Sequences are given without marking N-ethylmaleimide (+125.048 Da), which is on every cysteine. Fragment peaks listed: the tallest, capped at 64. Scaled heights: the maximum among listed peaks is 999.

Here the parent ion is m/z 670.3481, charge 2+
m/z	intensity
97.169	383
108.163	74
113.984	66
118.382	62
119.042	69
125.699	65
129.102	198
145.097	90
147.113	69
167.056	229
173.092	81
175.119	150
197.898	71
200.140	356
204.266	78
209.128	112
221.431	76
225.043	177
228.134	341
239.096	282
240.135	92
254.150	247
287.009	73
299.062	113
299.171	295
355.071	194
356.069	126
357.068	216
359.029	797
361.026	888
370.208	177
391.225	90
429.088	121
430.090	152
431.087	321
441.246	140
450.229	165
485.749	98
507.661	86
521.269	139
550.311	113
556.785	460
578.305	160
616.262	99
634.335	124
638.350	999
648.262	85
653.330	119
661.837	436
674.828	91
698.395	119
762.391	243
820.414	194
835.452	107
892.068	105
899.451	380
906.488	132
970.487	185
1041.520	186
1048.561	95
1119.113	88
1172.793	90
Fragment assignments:
- y(1), 175.119
- a(2), 200.140
- b(2), 228.134
- b(3), 299.171
- b(4), 370.208
- b(5), 441.246
- y(7)++, 450.229
- y(8)++, 485.749
- y(9)++, 521.269
- a(6), 550.311
- y(10)++, 556.785
- b(6), 578.305
- y(5), 634.335
- parent-CH4SO++, 638.350
- parent-NH3++, 661.837
- y(6)-CH4SO, 698.395
- y(6), 762.391
- y(7)-CH4SO, 835.452
- y(7), 899.451
- y(8)-CH4SO, 906.488
- y(8), 970.487
- y(9), 1041.520
- y(10)-CH4SO, 1048.561
Peptide candidates:
1. NLAAAHQAIM[+15.9949]QR (prob. 99%)
PTMs: oxidation on M10; Elemental formula: C55H94N20O17S; Calculated monoisotopic mass: 1338.6827 Da; Error: -0.8 ppm; Intensity explained: 46%; Bond coverage: 7 of 11; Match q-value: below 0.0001; Precursor neutral mass: 1338.682 Da

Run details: The sample under study is from Drosophila melanogaster. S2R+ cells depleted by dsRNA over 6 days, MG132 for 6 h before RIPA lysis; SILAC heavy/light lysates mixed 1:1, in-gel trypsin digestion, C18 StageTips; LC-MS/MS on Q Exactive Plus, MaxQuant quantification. Conditions of this sample: strain: S2R+; material: cells; genotype: control knockdown (lacZ dsRNA). Digested with trypsin. The mass spectrometer used was Q Exactive Plus, with HCD as the fragmentation method.